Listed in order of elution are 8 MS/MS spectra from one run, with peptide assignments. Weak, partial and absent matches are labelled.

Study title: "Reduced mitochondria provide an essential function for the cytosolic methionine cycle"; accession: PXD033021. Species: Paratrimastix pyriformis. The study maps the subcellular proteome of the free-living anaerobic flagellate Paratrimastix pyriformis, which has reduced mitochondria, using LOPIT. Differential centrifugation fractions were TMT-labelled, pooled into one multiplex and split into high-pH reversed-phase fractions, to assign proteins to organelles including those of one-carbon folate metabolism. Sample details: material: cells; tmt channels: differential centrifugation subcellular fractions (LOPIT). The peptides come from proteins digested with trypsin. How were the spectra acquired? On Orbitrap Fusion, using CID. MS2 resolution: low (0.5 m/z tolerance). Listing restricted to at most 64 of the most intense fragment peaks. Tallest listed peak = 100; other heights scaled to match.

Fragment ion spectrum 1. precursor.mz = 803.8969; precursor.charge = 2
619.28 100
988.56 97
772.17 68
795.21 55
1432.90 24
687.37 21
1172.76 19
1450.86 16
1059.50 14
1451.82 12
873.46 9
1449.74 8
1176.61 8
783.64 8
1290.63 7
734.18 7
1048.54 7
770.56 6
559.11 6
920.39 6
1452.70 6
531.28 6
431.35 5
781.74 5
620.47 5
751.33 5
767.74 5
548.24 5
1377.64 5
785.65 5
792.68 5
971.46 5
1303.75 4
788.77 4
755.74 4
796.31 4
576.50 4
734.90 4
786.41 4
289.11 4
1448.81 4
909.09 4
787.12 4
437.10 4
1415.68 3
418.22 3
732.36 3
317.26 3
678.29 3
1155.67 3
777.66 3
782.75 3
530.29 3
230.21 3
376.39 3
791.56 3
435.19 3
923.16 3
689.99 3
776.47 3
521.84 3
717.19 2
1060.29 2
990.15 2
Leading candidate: (+229.16)-SNQQWDALMQ(+0.98)R
Chance of being right: 99%
Calculated mass: 1605.7772 Da
Protein: transketolase (PAPYR_458, A0ABQ8UYJ8)
Species: Paratrimastix pyriformis
Observed mass: 1605.779 Da
Stretches of unproven order: none
Identified fragments: 435.19 y3, 548.24 y4, 619.28 y5, 920.39 y7, 1048.54 y8, 1176.61 y9, 1290.63 y10, 317.26 b1, 431.35 b2, 687.37 b4, 873.46 b5, 988.56 b6, 1059.50 b7, 1172.76 b8, 1303.75 b9, 1432.90 b10, 418.22 y3-NH3, 530.29 y4-H2O, 971.46 b6-NH3, 1155.67 b8-NH3, 1415.68 b10-NH3, 289.11 a1, 795.21 precursor-H2O++, 620.47 y5 M+1

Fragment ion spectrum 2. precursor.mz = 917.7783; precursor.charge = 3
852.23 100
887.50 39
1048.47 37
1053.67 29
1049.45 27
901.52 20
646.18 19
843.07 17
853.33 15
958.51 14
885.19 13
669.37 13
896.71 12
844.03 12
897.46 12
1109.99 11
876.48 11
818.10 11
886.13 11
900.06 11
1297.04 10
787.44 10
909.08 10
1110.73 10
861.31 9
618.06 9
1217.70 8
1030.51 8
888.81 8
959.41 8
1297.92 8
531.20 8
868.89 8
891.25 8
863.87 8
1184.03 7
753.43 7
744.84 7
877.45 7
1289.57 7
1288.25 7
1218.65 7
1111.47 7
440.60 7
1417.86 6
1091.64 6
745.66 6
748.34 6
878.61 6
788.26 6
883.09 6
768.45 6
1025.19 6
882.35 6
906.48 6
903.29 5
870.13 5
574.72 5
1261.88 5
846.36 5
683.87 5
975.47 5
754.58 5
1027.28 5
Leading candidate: (+229.16)-GEDDTEGDERPSC(+57.02)DLTVLFPIR via the M+1 peak
Chance of being right: 99%
Calculated mass: 2749.3068 Da
Protein: DUF4139 domain-containing protein (PAPYR_3063, A0ABQ8UQN0)
Species: Paratrimastix pyriformis
Observed mass: 2750.313 Da (M+1 peak)
Stretches of unproven order: G1-D3, T5-E6, G7-D8, P11-D14, L15-V17, F19-R22
Identified fragments: 958.51 y8, 1417.86 y12, 787.44 y13++, 852.23 y14++, 1110.73 y19++, 531.20 b3, 646.18 b4, 876.48 b6, 1048.47 b8, 896.71 b14++, 1053.67 b17++, 1109.99 b18++, 843.07 y14-H2O++, 1030.51 b8-H2O, 877.45 b6 M+1, 959.41 y8 M+1, 1049.45 b8 M+1

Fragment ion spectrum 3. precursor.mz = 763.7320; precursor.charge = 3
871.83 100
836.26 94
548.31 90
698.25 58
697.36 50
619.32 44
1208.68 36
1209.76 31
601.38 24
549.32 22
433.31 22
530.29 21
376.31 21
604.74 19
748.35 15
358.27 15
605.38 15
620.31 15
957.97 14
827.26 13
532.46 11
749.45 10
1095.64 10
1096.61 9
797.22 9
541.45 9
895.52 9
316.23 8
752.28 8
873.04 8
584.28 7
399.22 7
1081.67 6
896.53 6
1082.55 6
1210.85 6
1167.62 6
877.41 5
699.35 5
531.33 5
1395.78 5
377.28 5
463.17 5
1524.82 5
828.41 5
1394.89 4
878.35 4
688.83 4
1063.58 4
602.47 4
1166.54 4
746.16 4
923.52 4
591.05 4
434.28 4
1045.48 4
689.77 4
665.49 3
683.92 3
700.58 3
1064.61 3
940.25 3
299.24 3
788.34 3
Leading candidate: (+229.16)-QPELPEGDIWEFAN(+0.98)GK(+229.16)
Chance of being right: 95%
Calculated mass: 2288.1731 Da
Protein: E3 ubiquitin-protein ligase HERC2 (PAPYR_6903, A0ABQ8UH86)
Species: Paratrimastix pyriformis
Observed mass: 2288.174 Da
Stretches of unproven order: P2-E3, G7-D8, E11-F12
Identified fragments: 376.31 y1, 433.31 y2, 548.31 y3, 619.32 y4, 895.52 y6, 1081.67 y7, 541.45 y7++, 683.92 y10++, 748.35 y11++, 797.22 y12++, 358.27 b1, 584.28 b3, 697.36 b4, 923.52 b6, 1095.64 b8, 1208.68 b9, 604.74 b9++, 698.25 b10++, 836.26 b12++, 871.83 b13++, 530.29 y3-H2O, 601.38 y4-H2O, 877.41 y6-H2O, 1063.58 y7-H2O, 688.83 b10-H2O++, 377.28 y1 M+1, 434.28 y2 M+1, 549.32 y3 M+1, 602.47 y4-H2O M+1, 620.31 y4 M+1, 896.53 y6 M+1, 1209.76 b9 M+1

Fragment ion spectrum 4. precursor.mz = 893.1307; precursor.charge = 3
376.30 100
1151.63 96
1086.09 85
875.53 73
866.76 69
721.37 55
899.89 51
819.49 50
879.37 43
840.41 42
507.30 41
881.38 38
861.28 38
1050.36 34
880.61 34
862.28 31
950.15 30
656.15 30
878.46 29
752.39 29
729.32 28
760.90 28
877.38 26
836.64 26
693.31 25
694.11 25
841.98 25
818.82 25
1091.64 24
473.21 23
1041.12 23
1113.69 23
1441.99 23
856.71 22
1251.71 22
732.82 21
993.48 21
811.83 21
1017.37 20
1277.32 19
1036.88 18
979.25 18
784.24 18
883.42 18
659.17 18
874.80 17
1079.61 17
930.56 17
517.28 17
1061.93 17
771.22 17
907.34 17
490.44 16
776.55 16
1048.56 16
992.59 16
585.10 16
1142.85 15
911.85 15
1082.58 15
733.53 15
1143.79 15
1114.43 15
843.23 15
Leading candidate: (+229.16)-GAVQAPLN(+0.98)TMEVASQAWDAMK(+229.16)
Chance of being right: 85%
Also possible: (+229.16)-GAVQAPLNTMEVASQ(+0.98)AWDAMK(+229.16), 10%
The doubt is over which residue is modified.
Calculated mass: 2676.3657 Da
Protein: Formimidoyltransferase-cyclodeaminase (PAPYR_10839, A0ABQ8U6W1)
Species: Paratrimastix pyriformis
Observed mass: 2676.370 Da
Stretches of unproven order: G1-Q4, P6-T9, E11-V12, A13-Q15
Identified fragments, taking the likeliest candidate: 376.30 y1, 507.30 y2, 693.31 y4, 879.37 y5, 950.15 y6, 732.82 y11++, 585.10 b4, 656.15 b5, 1082.58 b9, 721.37 b12++, 899.89 b16++, 993.48 b17++, 1050.36 b18++, 1086.09 b19++, 1151.63 b20++

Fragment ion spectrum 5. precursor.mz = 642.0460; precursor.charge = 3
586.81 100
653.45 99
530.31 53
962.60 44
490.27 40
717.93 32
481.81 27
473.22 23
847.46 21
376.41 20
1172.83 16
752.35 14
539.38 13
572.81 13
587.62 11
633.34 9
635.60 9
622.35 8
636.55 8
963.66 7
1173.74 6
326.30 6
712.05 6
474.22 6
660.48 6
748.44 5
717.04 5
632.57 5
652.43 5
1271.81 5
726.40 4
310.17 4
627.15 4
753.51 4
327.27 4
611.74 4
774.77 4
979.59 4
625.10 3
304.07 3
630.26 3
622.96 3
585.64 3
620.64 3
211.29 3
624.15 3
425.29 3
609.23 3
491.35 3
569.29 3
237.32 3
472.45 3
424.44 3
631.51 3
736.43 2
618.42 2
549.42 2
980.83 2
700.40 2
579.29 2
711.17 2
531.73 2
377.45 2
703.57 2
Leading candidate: (+229.16)-YLELVDPLVYNK(+229.16)
Chance of being right: 99%
Calculated mass: 1923.1123 Da
Protein: Phosphoglucomutase (PAPYR_2084, A0ABQ8UQT0)
Species: Paratrimastix pyriformis
Observed mass: 1923.116 Da
Stretches of unproven order: Y1-L4, D6-P7
Identified fragments: 376.41 y1, 490.27 y2, 653.45 y3, 752.35 y4, 539.38 y7++, 748.44 b4, 847.46 b5, 530.31 b7++, 1172.83 b8, 586.81 b8++, 1271.81 b9, 717.93 b10++, 481.81 y6++ or b6++, 635.60 b3 or y3-H2O, 962.60 y6 or b6, 377.45 y1 M+1, 491.35 y2 M+1, 753.51 y4 M+1, 1173.74 b8 M+1

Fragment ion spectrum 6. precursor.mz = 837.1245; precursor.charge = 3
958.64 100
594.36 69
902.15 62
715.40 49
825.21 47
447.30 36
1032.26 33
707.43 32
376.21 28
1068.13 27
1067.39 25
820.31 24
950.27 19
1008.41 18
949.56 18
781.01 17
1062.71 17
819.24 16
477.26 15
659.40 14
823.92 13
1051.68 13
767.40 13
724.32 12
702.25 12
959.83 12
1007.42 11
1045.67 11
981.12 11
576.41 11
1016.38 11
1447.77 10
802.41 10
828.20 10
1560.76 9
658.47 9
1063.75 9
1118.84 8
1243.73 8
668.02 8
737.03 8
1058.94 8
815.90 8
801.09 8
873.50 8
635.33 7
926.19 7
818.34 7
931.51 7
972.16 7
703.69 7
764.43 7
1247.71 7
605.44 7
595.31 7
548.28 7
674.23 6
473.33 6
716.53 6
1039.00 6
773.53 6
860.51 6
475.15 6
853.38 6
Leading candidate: (+229.16)-GVSSVGDASEQ(+0.98)SIINQIFAK(+229.16)
Chance of being right: 90%
Calculated mass: 2508.3477 Da
Protein: Rhamnogalacturonan II specific xylosyltransferase (PAPYR_10052, A0ABQ8UCM2)
Species: Paratrimastix pyriformis
Observed mass: 2508.352 Da
Stretches of unproven order: G1-S3, S4-V5, G6-Q11, N15-Q16
Identified fragments: 376.21 y1, 447.30 y2, 594.36 y3, 707.43 y4, 949.56 y6, 926.19 y15++, 473.33 b3, 659.40 b5, 1247.71 b11, 668.02 b12++, 1447.77 b13, 724.32 b13++, 1560.76 b14, 781.01 b14++, 902.15 b16++, 958.64 b17++, 1032.26 b18++, 1067.39 b19++, 576.41 y3-H2O, 931.51 y6-H2O, 1045.67 y7-NH3, 715.40 b13-H2O++, 1062.71 y7 or y18++, 595.31 y3 M+1

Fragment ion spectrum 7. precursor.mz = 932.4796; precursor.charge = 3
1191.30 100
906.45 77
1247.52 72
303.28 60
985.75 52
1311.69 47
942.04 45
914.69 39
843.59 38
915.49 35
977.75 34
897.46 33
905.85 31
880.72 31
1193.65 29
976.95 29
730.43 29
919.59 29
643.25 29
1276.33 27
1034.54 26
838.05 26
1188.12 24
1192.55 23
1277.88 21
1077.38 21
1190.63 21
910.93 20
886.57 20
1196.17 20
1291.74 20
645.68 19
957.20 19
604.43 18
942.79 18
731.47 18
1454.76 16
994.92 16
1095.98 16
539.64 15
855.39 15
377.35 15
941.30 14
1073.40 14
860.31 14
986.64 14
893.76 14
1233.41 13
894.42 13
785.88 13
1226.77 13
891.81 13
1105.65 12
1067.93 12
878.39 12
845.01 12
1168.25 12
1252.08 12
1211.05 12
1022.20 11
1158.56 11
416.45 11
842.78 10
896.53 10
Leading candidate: (+229.16)-SSC(+57.02)N(+0.98)SQQGLVYDQLAALSNLLGAR
Chance of being right: 40%
Also possible: (+229.16)-SSC(+57.02)NSQ(+0.98)QGLVYDQLAALSNLLGAR, 40%; (+229.16)-SSC(+57.02)NSQQ(+0.98)GLVYDQLAALSNLLGAR, 10%
The doubt is over which residue is modified.
Protein: Aminoacyl-histidine dipeptidase (PAPYR_5756, A0ABQ8UM35)
Species: Paratrimastix pyriformis
Observed mass: 2794.417 Da
Identified fragments, taking the likeliest candidate: 303.28 y3, 416.45 y4, 643.25 y6, 730.43 y7, 843.59 y8, 914.69 y9, 985.75 y10, 1226.77 y12, 894.42 b6, 1291.74 b10, 1454.76 b11, 905.85 b14++, 976.95 b16++, 1077.38 b18++, 1190.63 b20++, 1247.52 b21++, 896.53 y9-H2O, 942.79 y18-H2O++, 731.47 y7 M+1, 986.64 y10 M+1

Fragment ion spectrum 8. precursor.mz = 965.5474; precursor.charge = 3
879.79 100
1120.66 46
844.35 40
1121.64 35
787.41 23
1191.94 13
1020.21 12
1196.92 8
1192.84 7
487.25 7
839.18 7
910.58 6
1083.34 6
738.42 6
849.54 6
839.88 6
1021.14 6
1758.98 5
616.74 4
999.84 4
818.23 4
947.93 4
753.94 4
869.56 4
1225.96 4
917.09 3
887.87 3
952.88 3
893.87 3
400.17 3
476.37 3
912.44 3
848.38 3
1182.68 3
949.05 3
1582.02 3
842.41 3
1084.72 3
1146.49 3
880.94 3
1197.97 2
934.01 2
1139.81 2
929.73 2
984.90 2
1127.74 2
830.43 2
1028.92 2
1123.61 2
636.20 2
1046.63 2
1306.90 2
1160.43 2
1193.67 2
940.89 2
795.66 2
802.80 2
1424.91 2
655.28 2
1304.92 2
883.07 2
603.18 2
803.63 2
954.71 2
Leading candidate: (+229.16)-LSDLELVTM(+15.99)GDAVLAPLAPAALSPQR via the M+1 peak
Chance of being right: 60%
Observed mass: 2893.620 Da (M+1 peak)
Identified fragments: 400.17 y3, 487.25 y4, 910.58 y9, 1120.66 y11, 1191.94 y12, 787.41 b5, 1121.64 y11 M+1, 1192.84 y12 M+1